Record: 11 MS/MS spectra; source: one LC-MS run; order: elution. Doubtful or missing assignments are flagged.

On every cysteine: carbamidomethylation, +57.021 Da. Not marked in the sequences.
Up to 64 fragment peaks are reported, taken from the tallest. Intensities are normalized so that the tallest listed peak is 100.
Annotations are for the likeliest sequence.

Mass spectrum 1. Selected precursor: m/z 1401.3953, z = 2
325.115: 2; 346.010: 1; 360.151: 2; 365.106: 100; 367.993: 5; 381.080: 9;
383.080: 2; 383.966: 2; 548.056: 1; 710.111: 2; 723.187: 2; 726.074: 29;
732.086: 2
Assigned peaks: -
Assignment: no confident match

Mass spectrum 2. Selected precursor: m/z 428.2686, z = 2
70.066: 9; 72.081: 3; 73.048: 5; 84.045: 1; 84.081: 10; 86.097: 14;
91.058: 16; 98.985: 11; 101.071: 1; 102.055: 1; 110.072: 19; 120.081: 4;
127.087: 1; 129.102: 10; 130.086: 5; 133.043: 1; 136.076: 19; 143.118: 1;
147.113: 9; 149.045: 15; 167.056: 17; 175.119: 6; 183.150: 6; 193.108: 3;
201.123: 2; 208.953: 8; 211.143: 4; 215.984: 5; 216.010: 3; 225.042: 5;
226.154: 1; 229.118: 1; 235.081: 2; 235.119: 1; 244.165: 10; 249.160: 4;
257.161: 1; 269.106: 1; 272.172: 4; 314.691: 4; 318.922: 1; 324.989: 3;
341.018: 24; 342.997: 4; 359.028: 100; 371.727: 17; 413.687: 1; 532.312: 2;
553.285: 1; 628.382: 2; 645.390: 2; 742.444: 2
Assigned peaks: 147.113 -> y1 +K, 532.312 -> y4 +EQK, 645.390 -> y5 +L, 742.444 -> y6 +P, 371.727 -> y6^2, 211.143 -> b2 +LP, 129.102 -> y1-18, 130.086 -> y1-17, 314.691 -> y5-17^2, 183.150 -> a2, 70.066 -> Imm-P, 84.045 -> Imm-E-18, 84.081 -> Imm-K-17, 86.097 -> Imm-L/I, 101.071 -> Imm-Q, 102.055 -> Imm-E
Assignment: LPLEQKK 50% or another sequence or form 50%

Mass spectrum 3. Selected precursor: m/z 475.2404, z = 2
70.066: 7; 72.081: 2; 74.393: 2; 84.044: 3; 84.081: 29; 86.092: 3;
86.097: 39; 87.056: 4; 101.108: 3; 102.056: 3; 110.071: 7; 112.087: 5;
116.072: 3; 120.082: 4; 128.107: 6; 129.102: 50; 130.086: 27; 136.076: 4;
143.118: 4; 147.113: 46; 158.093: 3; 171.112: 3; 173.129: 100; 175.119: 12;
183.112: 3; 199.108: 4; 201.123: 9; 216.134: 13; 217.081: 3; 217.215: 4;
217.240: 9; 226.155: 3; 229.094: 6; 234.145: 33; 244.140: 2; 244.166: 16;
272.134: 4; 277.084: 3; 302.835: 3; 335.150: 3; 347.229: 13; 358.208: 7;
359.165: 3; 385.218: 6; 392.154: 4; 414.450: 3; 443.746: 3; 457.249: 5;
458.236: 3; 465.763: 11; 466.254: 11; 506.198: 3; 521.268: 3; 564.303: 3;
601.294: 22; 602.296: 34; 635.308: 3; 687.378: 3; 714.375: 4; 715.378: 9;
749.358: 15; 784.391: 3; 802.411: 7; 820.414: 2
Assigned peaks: 147.113 -> y1 +K, 244.166 -> y2 +P, 358.208 -> y3 +N, 521.268 -> y4 +Y, 635.308 -> y5 +N, 749.358 -> y6 +N, 201.123 -> b2 +SI, 129.102 -> y1-18, 130.086 -> y1-17, 226.155 -> y2-18, 183.112 -> b2-18, 173.129 -> a2, 229.094 -> internal-NN, 392.154 -> internal-NNY, 506.198 -> internal-NNYN, 70.066 -> Imm-P, 84.081 -> Imm-K-17, 86.097 -> Imm-L/I, 87.056 -> Imm-N, 101.108 -> Imm-K, 136.076 -> Imm-Y
Assignment: SINNYNPK 90%
Likely also present: RIDTDLSK, charge 2, m/z 474.26; its peaks: 234.145 -> y2, 347.229 -> y3, 385.218 -> b3, 601.294 -> b5, 714.375 -> b6

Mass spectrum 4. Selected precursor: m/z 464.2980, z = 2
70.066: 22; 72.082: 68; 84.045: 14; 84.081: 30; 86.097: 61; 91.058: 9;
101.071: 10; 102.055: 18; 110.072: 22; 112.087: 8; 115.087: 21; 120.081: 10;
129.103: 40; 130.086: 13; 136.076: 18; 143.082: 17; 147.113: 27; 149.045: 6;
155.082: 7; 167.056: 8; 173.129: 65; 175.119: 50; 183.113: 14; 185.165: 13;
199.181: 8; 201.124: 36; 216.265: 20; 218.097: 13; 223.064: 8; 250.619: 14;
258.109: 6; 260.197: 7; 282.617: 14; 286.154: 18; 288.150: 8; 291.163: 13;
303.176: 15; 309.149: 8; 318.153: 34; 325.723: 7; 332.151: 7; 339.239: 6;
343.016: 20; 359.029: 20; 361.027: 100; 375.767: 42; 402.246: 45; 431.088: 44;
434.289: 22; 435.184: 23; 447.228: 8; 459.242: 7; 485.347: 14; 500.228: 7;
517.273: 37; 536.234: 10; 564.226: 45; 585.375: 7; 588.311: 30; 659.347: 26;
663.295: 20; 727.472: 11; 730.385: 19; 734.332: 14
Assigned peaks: 147.113 -> y1 +K, 485.347 -> y4 +PLK, 727.472 -> y6 +IE, 201.124 -> b2 +TV, 129.103 -> y1-18, 130.086 -> y1-17, 183.113 -> b2-18, 173.129 -> a2, 339.239 -> internal-PLK, 70.066 -> Imm-P, 72.082 -> Imm-V, 84.045 -> Imm-E-18, 84.081 -> Imm-K-17, 86.097 -> Imm-L/I, 102.055 -> Imm-E
Assignment: TVIEPLKK 30% or another sequence or form 70%
Likely also present: RMM(ox)EVAAADVQR, charge 3, m/z 464.90; its peaks: 175.119 -> y1, 288.150 -> b2, 303.176 -> y2, 402.246 -> y3, 435.184 -> b3, 517.273 -> y4, 564.226 -> b4, 588.311 -> y5, 659.347 -> y6, 663.295 -> b5, 730.385 -> y7, 734.332 -> b6

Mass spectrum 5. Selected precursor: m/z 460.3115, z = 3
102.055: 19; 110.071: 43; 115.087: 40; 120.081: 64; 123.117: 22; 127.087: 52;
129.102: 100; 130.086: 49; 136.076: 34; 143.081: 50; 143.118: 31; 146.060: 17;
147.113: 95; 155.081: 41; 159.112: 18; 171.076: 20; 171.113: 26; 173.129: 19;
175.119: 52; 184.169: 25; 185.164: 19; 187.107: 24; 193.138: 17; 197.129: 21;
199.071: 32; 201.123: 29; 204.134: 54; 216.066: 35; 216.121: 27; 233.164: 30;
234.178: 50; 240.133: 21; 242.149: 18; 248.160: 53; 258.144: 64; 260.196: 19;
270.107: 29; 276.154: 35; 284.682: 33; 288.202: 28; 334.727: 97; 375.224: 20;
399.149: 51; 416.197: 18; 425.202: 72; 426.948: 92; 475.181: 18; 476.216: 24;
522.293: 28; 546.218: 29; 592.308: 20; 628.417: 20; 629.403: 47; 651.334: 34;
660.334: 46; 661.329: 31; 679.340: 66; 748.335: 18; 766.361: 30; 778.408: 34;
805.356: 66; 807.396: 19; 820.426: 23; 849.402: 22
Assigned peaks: -
Assignment: no confident match

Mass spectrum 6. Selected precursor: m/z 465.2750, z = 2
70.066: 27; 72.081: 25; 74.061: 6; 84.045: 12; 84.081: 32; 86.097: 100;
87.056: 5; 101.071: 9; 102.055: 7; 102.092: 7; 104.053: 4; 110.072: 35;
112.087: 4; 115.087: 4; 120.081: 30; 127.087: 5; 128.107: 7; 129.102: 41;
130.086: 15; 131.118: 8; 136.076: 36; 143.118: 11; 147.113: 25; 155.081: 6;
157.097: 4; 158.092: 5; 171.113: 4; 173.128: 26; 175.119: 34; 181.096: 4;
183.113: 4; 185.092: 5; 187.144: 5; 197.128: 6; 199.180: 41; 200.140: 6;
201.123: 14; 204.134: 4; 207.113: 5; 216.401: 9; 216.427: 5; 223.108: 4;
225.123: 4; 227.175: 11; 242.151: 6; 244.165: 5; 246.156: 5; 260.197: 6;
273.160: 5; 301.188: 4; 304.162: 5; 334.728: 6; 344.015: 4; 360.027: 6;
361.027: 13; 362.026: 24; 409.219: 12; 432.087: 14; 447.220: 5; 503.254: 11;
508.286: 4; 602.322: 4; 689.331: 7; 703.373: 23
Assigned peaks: 175.119 -> y1 +R, 304.162 -> y2 +E, 503.254 -> y4 +AQ, 602.322 -> y5 +V, 703.373 -> y6 +T, 227.175 -> b2 +LI, 158.092 -> y1-17, 199.180 -> a2, 72.081 -> Imm-V, 74.061 -> Imm-T, 84.045 -> Imm-E-18, 86.097 -> Imm-L/I, 101.071 -> Imm-Q, 102.055 -> Imm-E, 112.087 -> Imm-R-17
Assignment: LITVAQER 70% or another sequence or form 30%

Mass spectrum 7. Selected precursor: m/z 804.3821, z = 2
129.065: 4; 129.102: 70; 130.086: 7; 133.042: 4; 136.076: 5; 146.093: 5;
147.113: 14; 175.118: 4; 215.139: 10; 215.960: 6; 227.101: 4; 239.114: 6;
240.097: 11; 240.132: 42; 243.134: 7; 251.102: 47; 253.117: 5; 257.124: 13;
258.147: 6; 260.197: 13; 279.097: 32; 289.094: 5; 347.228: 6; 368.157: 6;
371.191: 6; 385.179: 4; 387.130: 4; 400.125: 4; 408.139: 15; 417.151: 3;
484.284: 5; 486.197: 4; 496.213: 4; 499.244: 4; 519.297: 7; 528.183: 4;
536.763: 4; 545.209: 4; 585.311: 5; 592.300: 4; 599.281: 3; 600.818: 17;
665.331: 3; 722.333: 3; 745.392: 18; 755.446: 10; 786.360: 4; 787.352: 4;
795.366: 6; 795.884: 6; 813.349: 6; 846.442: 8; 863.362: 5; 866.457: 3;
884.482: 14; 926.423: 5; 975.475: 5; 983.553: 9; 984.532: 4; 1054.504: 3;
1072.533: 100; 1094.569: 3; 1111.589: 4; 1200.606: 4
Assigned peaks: 147.113 -> y1 +K, 260.197 -> y2 +L, 258.147 -> b2 +KE, 975.475 -> b8, 129.102 -> y1-18, 130.086 -> y1-17, 240.132 -> b2-18, 722.333 -> b12-18^2, 795.366 -> prec-18^2, 795.884 -> prec-17^2, 133.042 -> Imm-C(cam)
Assignment: KENCKSLDEEDLK 30% or another sequence or form 70%
Likely also present: LEQQCQQQQQQVEGLTHSLK, charge 3, m/z 804.06; its peaks: 243.134 -> b2, 347.228 -> y3, 371.191 -> b3, 484.284 -> y4, 755.446 -> y7, 884.482 -> y8, 983.553 -> y9

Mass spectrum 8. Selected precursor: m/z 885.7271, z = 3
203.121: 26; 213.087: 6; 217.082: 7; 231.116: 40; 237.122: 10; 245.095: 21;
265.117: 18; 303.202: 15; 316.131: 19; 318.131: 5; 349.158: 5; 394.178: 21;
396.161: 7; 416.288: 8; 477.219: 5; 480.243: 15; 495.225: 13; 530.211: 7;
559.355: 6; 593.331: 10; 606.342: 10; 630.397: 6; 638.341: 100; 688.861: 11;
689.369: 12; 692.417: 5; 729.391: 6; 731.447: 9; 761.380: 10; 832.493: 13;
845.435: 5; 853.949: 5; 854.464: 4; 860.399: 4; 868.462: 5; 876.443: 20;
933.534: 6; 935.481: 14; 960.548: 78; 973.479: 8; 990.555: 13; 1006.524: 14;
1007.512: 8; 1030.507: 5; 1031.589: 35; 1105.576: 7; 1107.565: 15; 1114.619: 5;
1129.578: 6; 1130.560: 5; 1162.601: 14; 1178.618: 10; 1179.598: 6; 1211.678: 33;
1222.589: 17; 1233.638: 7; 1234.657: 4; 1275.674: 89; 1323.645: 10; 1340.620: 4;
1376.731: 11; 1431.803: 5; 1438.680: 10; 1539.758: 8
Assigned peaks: -
Assignment: no reliable match

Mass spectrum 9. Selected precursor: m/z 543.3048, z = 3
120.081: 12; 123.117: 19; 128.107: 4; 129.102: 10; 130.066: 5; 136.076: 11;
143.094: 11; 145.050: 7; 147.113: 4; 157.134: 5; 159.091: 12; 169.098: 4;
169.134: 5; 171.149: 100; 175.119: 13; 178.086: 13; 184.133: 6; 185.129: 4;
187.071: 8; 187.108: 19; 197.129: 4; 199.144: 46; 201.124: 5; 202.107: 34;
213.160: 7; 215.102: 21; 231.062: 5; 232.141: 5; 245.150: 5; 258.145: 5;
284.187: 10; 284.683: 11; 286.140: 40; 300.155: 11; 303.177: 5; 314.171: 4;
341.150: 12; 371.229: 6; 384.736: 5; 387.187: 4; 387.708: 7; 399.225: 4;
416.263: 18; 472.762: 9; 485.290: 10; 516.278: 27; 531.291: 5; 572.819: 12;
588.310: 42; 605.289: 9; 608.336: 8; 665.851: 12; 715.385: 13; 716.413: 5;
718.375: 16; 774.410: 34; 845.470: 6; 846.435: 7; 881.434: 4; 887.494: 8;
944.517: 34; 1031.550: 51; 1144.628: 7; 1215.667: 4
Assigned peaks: 175.119 -> y1 +R, 944.517 -> y8, 472.762 -> y8^2, 1031.550 -> y9 +S, 516.278 -> y9^2, 1144.628 -> y10 +L, 572.819 -> y10^2, 300.155 -> internal-AEV
Assignment: IQLELSQVKAEVDR 35% or another sequence or form 65%

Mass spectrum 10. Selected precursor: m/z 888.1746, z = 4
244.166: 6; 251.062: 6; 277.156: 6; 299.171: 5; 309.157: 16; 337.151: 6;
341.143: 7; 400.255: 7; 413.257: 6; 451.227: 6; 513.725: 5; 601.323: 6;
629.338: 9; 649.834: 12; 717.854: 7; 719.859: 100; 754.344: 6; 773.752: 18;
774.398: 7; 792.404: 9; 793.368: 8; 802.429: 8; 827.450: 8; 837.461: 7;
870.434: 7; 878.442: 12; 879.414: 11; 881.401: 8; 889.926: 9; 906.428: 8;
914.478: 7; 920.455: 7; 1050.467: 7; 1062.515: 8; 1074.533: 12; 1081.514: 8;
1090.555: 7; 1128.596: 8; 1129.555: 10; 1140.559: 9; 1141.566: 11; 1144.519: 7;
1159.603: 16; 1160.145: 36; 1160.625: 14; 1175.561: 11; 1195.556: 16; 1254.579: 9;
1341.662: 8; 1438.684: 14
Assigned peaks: -
Assignment: unassigned

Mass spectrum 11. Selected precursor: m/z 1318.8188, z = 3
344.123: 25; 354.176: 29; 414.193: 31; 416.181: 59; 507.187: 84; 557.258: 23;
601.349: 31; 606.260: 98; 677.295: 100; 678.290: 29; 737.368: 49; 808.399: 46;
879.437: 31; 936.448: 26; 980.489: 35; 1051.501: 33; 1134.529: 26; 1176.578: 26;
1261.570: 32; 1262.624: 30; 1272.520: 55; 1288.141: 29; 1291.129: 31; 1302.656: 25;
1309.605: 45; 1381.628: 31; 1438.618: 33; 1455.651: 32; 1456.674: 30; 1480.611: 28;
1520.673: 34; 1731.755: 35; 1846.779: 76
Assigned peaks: -
Assignment: no peptide assigned

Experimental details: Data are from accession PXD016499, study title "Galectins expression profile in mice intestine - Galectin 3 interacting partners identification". The sample was taken from Mus musculus. The study asks whether glycolipid- and galectin-driven (GL-Lect) endocytosis operates in mouse intestinal enterocytes. Galectins in jejunum enterocyte lysates were enriched with lactose beads and identified by MS. His-tagged galectin-3 bound to jejunum (versus PBS alone) was pulled down with Ni-NTA to identify its binding partners. Sample conditions: strain: C57BL/6; material: jejunum enterocytes. The proteins were cleaved with trypsin. These are HCD spectra.